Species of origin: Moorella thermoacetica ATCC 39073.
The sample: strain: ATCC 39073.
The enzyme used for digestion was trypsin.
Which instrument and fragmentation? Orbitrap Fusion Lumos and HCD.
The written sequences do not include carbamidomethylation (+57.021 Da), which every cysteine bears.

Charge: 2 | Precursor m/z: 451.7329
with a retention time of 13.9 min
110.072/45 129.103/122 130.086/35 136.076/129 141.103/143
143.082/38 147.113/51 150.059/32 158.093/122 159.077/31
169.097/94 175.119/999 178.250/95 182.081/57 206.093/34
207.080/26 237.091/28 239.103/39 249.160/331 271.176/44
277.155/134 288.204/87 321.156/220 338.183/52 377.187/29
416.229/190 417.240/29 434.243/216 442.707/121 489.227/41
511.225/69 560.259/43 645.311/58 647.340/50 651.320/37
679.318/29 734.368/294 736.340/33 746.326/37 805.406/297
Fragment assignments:
a2	141.103
y1-NH3	158.093
internal-AS	159.077
b2	169.097
y1	175.119
y2-NH3	271.176
y2	288.204
y5	647.340
y6	734.368
y7	805.406
Possible peptides:
* PASTEELR 99%
Elemental formula: C37H63N11O15 | Theoretical neutral mass: 901.4505 Da | Error: +0.8 ppm | Share of listed intensity explained: 47% | Cleavages seen: 5 of 7 | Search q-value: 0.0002 | Neutral mass: 901.451 Da | Order taken from the database: T4-E6